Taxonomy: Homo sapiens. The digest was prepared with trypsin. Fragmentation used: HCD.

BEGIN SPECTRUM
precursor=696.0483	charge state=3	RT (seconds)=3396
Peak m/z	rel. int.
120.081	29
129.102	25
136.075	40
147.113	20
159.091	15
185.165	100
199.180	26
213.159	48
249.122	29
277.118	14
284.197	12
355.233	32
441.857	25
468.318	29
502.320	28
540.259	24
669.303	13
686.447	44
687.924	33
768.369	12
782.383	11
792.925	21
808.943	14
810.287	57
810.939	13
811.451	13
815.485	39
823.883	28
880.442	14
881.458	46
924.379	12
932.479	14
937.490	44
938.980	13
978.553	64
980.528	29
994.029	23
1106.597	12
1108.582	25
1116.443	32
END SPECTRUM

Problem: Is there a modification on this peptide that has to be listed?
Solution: No, none.

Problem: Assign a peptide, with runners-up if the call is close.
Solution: VLGTMHLEVQYEAIELIK, 0.99

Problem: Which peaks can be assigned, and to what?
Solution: y(1)-H2O (129.102) | Y immonium (136.075) | y(1) (147.113) | a(2) (185.165) | b(2) (213.159) | y(4) (502.320) | y(6) (686.447) | y(13)++ (792.925) | y(7) (815.485) | b(8) (881.458) | y(16)++ (937.490) | y(8) (978.553) | b(9) (980.528) | y(17)++ (994.029) | y(9) (1106.597) | b(10) (1108.582)

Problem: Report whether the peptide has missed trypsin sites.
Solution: No missed sites.

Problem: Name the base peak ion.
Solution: The peak at m/z 185.165 is assigned to a(2), which represents the first 2 residues (VL), charge 1+, minus CO.

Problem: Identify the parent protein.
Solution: Armadillo-like helical domain containing protein 1 (ARMH1, Q6PIY5), residues 230 to 247.